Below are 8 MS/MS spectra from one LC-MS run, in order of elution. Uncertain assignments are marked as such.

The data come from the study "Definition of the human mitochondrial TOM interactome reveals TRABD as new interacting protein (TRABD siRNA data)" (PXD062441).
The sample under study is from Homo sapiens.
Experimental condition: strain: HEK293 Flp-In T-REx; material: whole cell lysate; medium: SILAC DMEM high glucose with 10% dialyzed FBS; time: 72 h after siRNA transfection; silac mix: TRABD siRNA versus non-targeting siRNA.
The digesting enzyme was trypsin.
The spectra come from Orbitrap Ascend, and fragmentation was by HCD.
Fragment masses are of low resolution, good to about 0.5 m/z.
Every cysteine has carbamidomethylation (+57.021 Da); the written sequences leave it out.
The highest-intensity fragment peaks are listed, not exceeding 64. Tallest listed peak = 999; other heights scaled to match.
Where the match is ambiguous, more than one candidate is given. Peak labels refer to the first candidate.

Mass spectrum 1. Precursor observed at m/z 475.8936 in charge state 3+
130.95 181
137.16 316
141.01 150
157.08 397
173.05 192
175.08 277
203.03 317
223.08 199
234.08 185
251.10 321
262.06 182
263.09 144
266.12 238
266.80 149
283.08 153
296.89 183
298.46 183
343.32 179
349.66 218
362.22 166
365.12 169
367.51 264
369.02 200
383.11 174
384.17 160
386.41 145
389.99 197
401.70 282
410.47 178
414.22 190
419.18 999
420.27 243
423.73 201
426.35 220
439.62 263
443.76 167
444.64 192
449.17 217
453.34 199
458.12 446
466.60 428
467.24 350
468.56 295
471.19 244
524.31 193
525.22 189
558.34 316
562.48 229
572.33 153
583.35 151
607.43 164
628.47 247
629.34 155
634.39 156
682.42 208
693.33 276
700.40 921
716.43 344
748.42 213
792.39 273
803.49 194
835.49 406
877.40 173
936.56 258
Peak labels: y1-H2O 137.16, a2 175.08, b2 203.03, y2 283.08, b11(2+) 572.33, y6 748.42, y7 835.49, y8 936.56
Best candidate: SDGTETSTNLHQK[Label:13C(6)15N(2)] [99%]

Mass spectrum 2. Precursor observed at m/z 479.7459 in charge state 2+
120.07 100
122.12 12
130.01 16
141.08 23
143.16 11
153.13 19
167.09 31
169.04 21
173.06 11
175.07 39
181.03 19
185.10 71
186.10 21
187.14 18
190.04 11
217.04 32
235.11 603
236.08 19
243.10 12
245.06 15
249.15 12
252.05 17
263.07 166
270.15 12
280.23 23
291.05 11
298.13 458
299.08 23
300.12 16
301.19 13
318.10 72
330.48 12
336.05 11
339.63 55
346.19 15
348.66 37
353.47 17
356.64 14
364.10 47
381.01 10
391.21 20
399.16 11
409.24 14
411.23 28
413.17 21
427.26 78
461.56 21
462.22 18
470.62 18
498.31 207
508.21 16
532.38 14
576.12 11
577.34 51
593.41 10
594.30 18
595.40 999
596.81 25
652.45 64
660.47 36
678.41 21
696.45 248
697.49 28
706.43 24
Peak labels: imm F 120.07, y1-H2O 167.09, y1 185.10, a2 235.11, b2 263.07, y2-H2O 280.23, y2 298.13, y6(2+) 348.66, b3 364.10, y3 427.26, y4 498.31, y5-H2O 577.34, y5 595.40, y6-H2O 678.41, y6 696.45, y6 13C 697.49
Best candidate: DFTPAELR[Label:13C(6)15N(4)] [99%]

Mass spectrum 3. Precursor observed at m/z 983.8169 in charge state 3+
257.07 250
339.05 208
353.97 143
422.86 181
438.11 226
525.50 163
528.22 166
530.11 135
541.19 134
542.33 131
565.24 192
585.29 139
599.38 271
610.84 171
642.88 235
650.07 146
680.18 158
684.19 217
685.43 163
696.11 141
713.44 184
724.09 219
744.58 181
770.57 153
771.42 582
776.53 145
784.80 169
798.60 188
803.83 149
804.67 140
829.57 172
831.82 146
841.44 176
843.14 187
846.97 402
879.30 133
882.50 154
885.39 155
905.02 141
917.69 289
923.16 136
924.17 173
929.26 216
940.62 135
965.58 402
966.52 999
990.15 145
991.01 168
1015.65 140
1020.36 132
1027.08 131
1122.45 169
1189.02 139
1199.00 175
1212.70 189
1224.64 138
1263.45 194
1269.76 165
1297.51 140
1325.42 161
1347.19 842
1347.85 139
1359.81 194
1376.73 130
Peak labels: no ion series assigned
Best candidate: unknown

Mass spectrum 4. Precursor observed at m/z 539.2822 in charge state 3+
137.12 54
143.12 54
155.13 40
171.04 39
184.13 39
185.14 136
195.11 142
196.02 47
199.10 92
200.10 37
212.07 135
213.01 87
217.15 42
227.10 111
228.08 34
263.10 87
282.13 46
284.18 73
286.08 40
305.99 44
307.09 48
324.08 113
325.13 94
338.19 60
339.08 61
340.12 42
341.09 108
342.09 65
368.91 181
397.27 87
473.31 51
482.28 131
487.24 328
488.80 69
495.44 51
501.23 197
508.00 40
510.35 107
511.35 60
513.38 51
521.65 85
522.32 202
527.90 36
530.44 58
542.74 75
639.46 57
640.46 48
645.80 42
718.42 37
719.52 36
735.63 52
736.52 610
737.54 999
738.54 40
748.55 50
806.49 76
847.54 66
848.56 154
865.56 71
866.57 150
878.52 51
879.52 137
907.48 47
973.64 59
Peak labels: y1-H2O 137.12, y1 155.13, a2 184.13, b2-NH3 195.11, b2 212.07, y2 286.08, y10(3+) 397.27, y8(2+) 487.24, y11(2+) 645.80, y6 748.55, y8 973.64
Best candidate: NPNTSEPQHLLVMK[Label:13C(6)15N(2)] [75%]; or another sequence or form [25%]

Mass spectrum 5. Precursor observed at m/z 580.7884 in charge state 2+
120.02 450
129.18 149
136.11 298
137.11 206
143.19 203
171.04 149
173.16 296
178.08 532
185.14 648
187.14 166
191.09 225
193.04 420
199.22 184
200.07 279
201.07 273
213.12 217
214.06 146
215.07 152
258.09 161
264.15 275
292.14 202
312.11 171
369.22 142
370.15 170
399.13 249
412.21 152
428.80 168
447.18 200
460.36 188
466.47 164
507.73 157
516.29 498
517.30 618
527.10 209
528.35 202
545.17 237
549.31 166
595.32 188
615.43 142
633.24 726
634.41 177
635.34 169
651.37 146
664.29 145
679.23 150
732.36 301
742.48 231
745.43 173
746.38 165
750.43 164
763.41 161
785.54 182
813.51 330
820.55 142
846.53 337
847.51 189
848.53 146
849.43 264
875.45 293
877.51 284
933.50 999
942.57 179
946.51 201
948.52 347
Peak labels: imm F 120.02, y1 185.14, a3 200.07, b5-NH3 412.21, y3 447.18, y4 633.24, y4 13C 634.41, y5 732.36, y6 846.53, y6 13C 847.51, y7 933.50
Best candidate: GGISNVWFDR[Label:13C(6)15N(4)] [99%]

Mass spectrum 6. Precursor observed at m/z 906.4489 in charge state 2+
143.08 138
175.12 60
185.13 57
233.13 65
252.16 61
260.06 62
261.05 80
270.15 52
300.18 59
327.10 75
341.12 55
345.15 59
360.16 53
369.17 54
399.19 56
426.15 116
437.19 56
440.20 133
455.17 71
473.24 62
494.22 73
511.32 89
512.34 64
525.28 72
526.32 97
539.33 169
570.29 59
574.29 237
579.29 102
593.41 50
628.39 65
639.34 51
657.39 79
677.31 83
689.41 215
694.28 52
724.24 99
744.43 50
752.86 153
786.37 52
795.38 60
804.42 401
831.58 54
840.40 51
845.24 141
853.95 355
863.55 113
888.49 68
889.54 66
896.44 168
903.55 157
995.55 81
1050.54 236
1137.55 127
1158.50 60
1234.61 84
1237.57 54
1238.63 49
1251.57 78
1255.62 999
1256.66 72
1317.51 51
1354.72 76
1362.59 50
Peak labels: a2 143.08, b3 300.18, y3-NH3 399.19, b5-H2O 440.20, b6-H2O 539.33, y4 579.29, y10(2+) 628.39, y5-NH3 677.31, y5 694.28, y6 795.38, a9 888.49, y7 896.44, y8 995.55, y9 1158.50, y10-H2O 1237.57, y10 1255.62, y10 13C 1256.66, y11 1354.72
Best candidate: GIEGTVPYVTTDYNFK[Label:13C(6)15N(2)] [99%]

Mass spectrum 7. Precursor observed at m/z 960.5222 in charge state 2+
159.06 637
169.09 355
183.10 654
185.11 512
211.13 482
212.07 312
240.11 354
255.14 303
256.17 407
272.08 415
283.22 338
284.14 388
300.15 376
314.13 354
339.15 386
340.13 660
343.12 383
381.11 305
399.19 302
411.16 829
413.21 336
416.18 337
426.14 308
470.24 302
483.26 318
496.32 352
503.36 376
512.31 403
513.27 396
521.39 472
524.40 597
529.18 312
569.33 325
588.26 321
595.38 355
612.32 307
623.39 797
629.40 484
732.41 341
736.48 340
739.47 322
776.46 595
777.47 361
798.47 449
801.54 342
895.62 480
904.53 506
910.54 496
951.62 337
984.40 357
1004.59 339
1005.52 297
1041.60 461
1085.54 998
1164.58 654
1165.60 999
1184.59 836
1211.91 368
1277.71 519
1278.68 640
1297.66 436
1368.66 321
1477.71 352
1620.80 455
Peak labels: a2 185.11, y3 283.22, y6 612.32, b6 623.39, b7 736.48, y8 798.47, prec-H2O(2+) 951.62, y10 984.40, y11 1085.54, y12 1184.59, y13 1297.66, y14 1368.66
Best candidate: VLPLEALVTDAGEVTEAGK[Label:13C(6)15N(2)] [99%]

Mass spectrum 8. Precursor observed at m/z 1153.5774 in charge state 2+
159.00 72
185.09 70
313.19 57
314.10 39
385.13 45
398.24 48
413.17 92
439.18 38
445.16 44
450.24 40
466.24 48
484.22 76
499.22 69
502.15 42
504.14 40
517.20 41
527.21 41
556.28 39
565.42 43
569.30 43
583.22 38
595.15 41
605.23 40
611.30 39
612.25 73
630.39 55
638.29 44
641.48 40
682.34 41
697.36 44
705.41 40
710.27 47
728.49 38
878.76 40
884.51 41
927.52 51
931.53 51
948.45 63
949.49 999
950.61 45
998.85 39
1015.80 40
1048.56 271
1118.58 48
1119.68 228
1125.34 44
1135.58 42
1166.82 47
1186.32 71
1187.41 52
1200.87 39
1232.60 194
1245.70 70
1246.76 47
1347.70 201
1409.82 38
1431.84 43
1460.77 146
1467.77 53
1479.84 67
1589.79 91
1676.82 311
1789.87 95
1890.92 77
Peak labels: y1 185.09, b3-H2O 398.24, b4-H2O 499.22, b4 517.20, y4-H2O 527.21, b5-H2O 612.25, b5 630.39, y5 705.41, y7 949.49, y7 13C 950.61, y8 1048.56, y9 1119.68, y10 1232.60, y11 1347.70, y12 1460.77, y13 1589.79, y14 1676.82, y15 1789.87, y16 1890.92
Best candidate: WTQTLSELDLAVPFCVNFR[Label:13C(6)15N(4)] [99%]